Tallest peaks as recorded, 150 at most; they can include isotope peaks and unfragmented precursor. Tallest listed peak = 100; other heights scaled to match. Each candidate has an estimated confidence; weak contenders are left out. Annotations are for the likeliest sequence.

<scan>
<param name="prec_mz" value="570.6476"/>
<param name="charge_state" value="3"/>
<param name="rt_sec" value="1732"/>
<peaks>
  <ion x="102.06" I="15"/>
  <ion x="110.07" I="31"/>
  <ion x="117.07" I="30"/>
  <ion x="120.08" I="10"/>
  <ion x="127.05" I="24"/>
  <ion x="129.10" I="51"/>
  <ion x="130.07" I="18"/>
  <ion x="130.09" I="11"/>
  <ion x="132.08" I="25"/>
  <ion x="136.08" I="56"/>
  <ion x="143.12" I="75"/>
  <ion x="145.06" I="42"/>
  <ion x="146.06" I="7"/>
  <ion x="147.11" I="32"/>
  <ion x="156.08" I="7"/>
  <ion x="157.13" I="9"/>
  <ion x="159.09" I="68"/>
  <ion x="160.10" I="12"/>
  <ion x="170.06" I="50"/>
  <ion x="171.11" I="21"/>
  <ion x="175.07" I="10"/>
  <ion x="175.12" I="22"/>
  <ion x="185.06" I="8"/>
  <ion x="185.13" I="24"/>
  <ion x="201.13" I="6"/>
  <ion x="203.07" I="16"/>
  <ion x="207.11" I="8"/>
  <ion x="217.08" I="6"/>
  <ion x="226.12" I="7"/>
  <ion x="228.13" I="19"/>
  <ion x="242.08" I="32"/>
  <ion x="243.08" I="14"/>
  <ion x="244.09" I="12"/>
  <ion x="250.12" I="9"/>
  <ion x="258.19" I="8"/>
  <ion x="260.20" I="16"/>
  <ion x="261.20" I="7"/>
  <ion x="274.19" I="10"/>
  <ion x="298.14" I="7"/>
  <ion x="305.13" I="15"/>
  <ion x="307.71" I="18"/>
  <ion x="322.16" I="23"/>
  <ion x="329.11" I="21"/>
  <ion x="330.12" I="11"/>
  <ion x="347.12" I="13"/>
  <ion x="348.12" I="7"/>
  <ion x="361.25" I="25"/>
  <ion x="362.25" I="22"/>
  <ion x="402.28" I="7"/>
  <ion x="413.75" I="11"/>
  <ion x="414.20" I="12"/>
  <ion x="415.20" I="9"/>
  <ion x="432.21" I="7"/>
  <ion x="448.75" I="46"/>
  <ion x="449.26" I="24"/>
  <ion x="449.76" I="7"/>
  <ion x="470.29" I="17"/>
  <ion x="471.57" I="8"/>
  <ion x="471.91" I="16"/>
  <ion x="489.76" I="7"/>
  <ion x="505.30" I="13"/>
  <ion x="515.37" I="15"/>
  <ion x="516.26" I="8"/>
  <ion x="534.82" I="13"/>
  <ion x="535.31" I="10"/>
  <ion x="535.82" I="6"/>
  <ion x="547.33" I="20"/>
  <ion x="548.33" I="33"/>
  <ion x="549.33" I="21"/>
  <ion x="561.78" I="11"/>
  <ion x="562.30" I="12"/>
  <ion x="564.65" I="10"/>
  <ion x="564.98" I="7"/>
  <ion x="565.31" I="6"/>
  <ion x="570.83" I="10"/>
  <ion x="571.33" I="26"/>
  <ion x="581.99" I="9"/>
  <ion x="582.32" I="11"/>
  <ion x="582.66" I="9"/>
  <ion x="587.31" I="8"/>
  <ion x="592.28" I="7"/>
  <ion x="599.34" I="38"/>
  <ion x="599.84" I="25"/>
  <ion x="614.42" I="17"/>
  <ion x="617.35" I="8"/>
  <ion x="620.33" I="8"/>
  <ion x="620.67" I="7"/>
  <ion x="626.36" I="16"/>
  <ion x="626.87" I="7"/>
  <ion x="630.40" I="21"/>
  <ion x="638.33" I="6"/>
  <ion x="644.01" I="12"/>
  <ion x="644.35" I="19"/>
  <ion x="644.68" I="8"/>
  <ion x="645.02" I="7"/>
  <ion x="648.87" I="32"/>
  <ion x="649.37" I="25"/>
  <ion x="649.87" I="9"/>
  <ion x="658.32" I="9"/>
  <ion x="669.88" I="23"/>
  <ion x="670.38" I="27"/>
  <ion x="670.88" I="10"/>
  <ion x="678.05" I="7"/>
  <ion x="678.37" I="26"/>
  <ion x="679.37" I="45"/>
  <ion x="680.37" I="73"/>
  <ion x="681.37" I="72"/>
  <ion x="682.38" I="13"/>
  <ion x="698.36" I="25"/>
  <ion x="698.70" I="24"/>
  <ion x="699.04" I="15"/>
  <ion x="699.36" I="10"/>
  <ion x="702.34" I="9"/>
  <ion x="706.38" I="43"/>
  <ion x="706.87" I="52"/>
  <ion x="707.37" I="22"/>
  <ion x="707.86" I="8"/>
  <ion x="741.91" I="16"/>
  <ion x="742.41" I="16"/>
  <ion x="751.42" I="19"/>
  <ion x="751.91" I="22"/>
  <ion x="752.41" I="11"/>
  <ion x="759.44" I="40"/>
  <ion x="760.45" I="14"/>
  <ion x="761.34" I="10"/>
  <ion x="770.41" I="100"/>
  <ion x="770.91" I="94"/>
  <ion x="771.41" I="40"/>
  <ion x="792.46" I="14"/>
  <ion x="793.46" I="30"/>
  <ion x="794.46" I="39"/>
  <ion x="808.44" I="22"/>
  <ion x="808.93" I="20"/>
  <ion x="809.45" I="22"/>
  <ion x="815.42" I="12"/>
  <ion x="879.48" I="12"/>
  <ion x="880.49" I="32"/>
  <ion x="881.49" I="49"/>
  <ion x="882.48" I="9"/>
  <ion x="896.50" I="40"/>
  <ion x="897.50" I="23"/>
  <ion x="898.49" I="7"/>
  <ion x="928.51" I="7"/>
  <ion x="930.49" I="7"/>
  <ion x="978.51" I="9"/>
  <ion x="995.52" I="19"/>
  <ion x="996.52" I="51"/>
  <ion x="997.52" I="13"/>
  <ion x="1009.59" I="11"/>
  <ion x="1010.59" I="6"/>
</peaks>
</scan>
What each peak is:
175.12: y1
614.42: y5
307.71: y5(2+)
413.75: y7(2+)
470.29: y8(2+)
534.82: y9(2+)
599.34: y10(2+)
648.87: y11(2+)
706.38: y12(2+)
741.91: y13(2+)
770.41: y14(2+)
171.11: b2
228.13: b3
414.20: b5
143.12: a2
564.65: precursor-H2O(3+)
102.06: imm(E)
564.98: precursor-H2O(3+) iso1
599.84: y10(2+) iso1
649.37: y11(2+) iso1
649.87: y11(2+) iso2
742.41: y13(2+) iso1
770.91: y14(2+) iso1
771.41: y14(2+) iso2
Best candidate: GLGADVEELPDGLRIR [99%]
Mods: none | Precursor error: +5.9 ppm | Matched intensity: 23% | Backbone bonds with an ion: 10 of 15 | Organism: Acididesulfobacillus acetoxydans | Measured neutral mass: 1708.921 Da | Order taken from the database: G1-L2, P10-D11, G12-I15
Looks chimeric with: GSDSIMWTLK, 2+, precursor 569.29. Ions: b2 145.06, y1 147.11, y2 260.20, b4 347.12, y3 361.25, y4 547.33, y5 678.37

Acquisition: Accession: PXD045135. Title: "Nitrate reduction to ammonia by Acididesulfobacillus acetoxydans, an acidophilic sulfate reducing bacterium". Species of origin: Acididesulfobacillus acetoxydans. Conditions of this sample: strain: DSM 29876; material: cells; medium: anoxic basal medium with glycerol and yeast extract; time: mid-exponential phase; treatment: sulfate as electron acceptor (20 mM sulfate). Proteolytic enzyme: trypsin. Fragmentation: HCD; instrument: Orbitrap Exploris 480.